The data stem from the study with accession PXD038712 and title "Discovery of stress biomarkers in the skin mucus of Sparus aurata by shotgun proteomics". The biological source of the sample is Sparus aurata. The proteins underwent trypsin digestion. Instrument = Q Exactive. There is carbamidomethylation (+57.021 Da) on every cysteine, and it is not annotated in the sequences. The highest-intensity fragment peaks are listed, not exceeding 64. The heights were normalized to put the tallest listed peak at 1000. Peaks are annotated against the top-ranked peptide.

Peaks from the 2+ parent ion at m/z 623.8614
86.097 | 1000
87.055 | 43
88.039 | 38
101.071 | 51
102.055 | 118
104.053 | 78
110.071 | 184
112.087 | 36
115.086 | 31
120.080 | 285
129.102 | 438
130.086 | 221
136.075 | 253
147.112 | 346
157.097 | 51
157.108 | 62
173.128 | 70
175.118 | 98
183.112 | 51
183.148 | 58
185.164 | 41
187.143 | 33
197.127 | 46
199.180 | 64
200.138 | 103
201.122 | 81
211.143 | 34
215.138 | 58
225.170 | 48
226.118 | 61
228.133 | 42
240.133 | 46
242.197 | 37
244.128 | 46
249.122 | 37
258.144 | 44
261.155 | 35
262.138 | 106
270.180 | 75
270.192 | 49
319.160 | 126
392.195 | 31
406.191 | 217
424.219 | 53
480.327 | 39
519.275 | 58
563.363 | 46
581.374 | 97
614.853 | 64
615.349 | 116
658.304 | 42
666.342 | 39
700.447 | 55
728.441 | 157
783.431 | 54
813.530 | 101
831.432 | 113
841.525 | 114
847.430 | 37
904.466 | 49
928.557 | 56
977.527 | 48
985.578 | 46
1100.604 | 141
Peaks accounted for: [(147.112, "y1 +K"), (262.138, "y2 +D"), (319.160, "y3 +G"), (406.191, "y4 +S"), (519.275, "y5 +L"), (666.342, "y6 +F"), (977.527, "y9 +PLT"), (270.192, "b2 +RL"), (480.327, "b4 +PL"), (581.374, "b5 +T"), (728.441, "b6 +F"), (841.525, "b7 +L"), (928.557, "b8 +S"), (985.578, "b9 +G"), (1100.604, "b10 +D"), (129.102, "y1-H2O"), (130.086, "y1-NH3"), (244.128, "y2-H2O"), (563.363, "b5-H2O"), (242.197, "a2"), (700.447, "a6"), (813.530, "a7"), (614.853, "precursor-H2O++"), (615.349, "precursor-NH3++"), (173.128, "int(LS-CO)"), (183.112, "int(LS-H2O)"), (183.148, "int(LP-CO)"), (187.143, "int(LT-CO)"), (197.127, "int(LT-H2O)"), (201.122, "int(LS)"), (211.143, "int(LP)"), (215.138, "int(LT)"), (240.133, "int(LSG-H2O)"), (249.122, "int(TF)"), (258.144, "int(LSG)"), (86.097, "L/I immonium"), (88.039, "D immonium"), (112.087, "R-NH3 immonium"), (120.080, "F immonium")]
Suggested sequence: RLPLTFLSGDK (prob. 99%)
Calculated monoisotopic mass: 1245.7081 Da; Precursor mass error: +0.1 ppm; Bonds covered: 8 of 10; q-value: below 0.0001; Protein's organism: Sparus aurata; Order not fixed by the main ion series: R1-L2, P3-L4